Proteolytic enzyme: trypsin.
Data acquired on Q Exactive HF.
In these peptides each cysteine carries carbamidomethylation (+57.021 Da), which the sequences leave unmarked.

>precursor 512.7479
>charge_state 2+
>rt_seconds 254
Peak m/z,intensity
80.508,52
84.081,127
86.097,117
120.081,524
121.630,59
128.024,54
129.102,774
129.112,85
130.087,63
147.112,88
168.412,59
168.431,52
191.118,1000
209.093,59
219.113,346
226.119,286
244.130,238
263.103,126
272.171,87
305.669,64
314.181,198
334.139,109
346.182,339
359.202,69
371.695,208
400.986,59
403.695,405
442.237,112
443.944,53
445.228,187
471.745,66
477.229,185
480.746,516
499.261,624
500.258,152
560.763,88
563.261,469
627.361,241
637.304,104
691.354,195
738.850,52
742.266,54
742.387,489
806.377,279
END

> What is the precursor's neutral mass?
First m/z − 1.00728, then × 2: 1023.481 Da.

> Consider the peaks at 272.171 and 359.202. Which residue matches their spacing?
The difference is 87.031, which corresponds to serine (S), residue mass 87.032.

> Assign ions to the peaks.
y2 +PR at 272.171, y3 +S at 359.202, y5 +GM(ox) at 563.261, y6 +K at 691.354, y6^2 at 346.182, y7 +D at 806.377, y7^2 at 403.695, y8^2 +F at 477.229, b2 +AF at 219.113, b3 +D at 334.139, y4-CH4SO at 442.237, y5-CH4SO at 499.261, y6-CH4SO at 627.361, y6-CH4SO^2 at 314.181, y7-CH4SO at 742.387, y7-CH4SO^2 at 371.695, y8-CH4SO^2 at 445.228, a2 at 191.118, precursor-CH4SO^2 at 480.746, internal-DK at 244.130, internal-FD at 263.103, imm. K-NH3 at 84.081, imm. F at 120.081, imm. R at 129.112

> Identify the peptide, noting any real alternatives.
  AFDKGM(ox)SPR (confidence 99%)

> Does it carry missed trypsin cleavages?
Total missed: 1 (after K4).

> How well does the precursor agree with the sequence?
From the calculated m/z, 512.7477, an error of +0.5 ppm follows.

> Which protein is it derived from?
ATP citrate synthase (ASPBRDRAFT_113236, A0A1L9V0Q9), residues 494 to 502.